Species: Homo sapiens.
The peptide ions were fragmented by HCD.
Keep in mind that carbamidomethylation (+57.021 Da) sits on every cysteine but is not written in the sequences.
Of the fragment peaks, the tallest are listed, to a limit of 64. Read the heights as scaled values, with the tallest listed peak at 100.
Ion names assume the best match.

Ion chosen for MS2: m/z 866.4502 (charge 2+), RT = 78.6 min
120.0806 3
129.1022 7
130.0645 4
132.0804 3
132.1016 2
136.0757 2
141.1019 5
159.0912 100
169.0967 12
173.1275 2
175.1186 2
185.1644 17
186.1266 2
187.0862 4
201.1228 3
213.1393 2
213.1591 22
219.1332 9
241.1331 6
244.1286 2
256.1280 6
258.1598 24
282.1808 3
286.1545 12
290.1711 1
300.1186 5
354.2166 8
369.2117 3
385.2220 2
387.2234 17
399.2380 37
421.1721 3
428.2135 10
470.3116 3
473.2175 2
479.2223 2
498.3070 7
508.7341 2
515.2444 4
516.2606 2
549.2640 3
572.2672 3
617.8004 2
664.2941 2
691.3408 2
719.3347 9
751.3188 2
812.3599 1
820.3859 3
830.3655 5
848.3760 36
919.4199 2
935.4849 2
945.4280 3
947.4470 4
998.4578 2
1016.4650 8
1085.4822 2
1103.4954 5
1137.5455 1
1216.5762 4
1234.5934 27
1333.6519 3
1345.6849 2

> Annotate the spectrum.
y1+ 132.10
y2+ 219.13
y3+ 290.17
y4+ 387.22
y5+ 516.26
y9+ 935.48
y11+ 1137.55
y12+ 1234.59
y12++ 617.80
y13+ 1333.65
b2+ 213.16
b3+ 399.24
b4+ 498.31
b12+ 1345.68
y2-H2O+ 201.12
y4-H2O+ 369.21
y12-H2O+ 1216.58
a2+ 185.16
a4+ 470.31
PA-CO internal 141.10
PA internal 169.10
DK internal 244.13
PAS internal 256.13
VW-CO internal 258.16
VW internal 286.15
PSD internal 300.12
VWV internal 385.22
SGFE internal 421.17
PSDK internal 428.21
PSDKS internal 515.24
PSDKSG internal 572.27
imm. F 120.08
imm. W 159.09

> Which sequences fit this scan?
LVWVPSDKSGFEPASL (prob. 99%)

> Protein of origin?
Myosin-9 (MYH9, P35579), residues 31 to 46.

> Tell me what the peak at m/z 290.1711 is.
The signal at m/z 290.1711 is annotated y3+: the last 3 residues (ASL), charge 1+.

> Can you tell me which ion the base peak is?
m/z 159.0912 corresponds to imm. W, i.e. the immonium ion of tryptophan.

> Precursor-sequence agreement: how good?
m/z (calc) = 866.4512; error = -1.2 ppm.